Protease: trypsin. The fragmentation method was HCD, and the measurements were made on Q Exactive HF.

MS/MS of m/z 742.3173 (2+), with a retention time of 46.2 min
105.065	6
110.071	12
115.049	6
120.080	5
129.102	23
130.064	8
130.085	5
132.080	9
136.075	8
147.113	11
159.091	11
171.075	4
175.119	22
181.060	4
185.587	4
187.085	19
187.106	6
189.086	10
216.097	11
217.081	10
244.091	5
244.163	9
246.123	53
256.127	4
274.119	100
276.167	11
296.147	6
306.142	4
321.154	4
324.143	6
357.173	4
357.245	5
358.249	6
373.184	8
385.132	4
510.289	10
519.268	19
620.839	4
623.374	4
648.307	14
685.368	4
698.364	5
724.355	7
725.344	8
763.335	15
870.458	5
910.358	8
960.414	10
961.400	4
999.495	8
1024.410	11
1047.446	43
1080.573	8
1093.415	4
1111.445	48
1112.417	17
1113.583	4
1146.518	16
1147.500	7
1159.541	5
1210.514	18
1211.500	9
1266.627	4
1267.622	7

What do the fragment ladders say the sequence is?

The precursor appears at m/z 742.3173 with charge 2+; its neutral mass is 1482.620 Da.

y ladder from the C-terminus, baseline water + proton = 19.018:
y1 175.119: +156.101 = R
y2 276.167: +101.048 = T
y4 519.268: +243.101 = a gap that fits D + Q, or E + N, or G + W (order open)
y5 648.307: +129.039 = E
y6 763.335: +115.028 = D
y7 910.358: +147.023 = M(+15.99)
y8 1024.410: +114.052 = N
y9 1111.445: +87.035 = S
y10 1210.514: +99.069 = V
Subtracting the last y ion from MH+: 273.11 = a gap that fits S + W (order open)

b ladder as read from the N-terminus, with a proton (1.007) as the base:
b2 274.119: +273.112 = a gap that fits S + W (order open)
b3 373.184: +99.065 = V

That gives <273.112>VSNM(+15.99)DE<243.101>TR; these steps do not settle the rest.

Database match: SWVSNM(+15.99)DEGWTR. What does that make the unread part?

273.112 = SW (calculated 273.111)
243.101 = GW (calculated 243.101)
Its calculated mass is 1482.620 Da, and the precursor gives 1482.620.

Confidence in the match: secure
Assigned peaks:
274.12 b2
246.12 a2
1111.45 y9
1047.45 y9-CH4SO
175.12 y1
519.27 y4
1210.51 y10
1146.52 y10-CH4SO
763.34 y6
648.31 y5
1024.41 y8
159.09 imm(W)
276.17 y2
960.41 y8-CH4SO
373.18 b3
910.36 y7
187.11 internal VS
1093.42 y9-H2O